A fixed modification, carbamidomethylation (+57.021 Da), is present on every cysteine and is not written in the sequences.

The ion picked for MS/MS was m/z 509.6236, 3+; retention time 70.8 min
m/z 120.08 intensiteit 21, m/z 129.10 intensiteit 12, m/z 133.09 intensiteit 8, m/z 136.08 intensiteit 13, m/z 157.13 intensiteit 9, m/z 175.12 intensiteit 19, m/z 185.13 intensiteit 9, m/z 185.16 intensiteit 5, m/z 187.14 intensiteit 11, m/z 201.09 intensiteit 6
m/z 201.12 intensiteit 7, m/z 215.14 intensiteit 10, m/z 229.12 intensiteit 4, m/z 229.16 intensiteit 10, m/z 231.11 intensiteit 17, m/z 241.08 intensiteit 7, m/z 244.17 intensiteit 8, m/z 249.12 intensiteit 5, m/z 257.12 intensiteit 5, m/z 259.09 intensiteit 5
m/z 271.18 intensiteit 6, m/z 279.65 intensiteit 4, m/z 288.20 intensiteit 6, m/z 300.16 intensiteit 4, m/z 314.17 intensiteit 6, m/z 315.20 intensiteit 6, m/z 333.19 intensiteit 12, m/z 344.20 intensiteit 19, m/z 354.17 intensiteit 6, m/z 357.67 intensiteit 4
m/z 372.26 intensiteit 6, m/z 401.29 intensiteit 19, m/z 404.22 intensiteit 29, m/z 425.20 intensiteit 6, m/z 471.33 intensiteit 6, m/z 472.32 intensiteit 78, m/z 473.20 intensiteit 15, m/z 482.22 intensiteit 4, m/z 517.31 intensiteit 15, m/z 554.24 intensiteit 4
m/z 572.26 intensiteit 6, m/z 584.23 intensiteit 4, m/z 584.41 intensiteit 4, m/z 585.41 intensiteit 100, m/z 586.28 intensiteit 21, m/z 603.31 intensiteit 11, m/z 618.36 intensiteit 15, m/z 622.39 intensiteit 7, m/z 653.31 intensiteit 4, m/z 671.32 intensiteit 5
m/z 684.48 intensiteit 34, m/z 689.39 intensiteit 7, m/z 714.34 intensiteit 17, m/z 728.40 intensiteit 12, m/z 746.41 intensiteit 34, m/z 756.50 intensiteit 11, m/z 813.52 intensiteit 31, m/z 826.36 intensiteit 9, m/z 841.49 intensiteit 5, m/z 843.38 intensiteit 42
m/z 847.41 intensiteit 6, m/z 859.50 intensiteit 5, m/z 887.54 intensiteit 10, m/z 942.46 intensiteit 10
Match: NKDDLQEVIALLR
ID confidence: 0.99
PTMs: none | Molecular formula: C66H115N19O22 | Backbone bonds with an ion: 9 of 12 | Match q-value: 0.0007 | Measured neutral mass: 1525.849 Da
Peak labels: y5 = 585.41, y4 = 472.32, b7 = 843.38, y6 = 684.48, y7 = 813.52, b5 = 586.28, y3 = 401.29, y1 = 175.12, b6 = 714.34, b4 = 473.20, b8 = 942.46, IA internal = 185.13, IA-CO internal = 157.13, b7-NH3 = 826.36, DL-CO internal = 201.12, y2 = 288.20, y2-NH3 = 271.18, DL internal = 229.12, b6²⁺ = 357.67
Probable second peptide in the scan: QALTLLMATLVKPK, 3+, precursor 509.65. Ions: y2 = 244.17, y3 = 372.26, y4 = 471.33, y5 = 584.41, y7 = 756.50, y8 = 887.54

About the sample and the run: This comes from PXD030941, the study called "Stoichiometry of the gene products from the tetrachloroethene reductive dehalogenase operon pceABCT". Digestion of the proteins employed trypsin. Run on Orbitrap Exploris 480.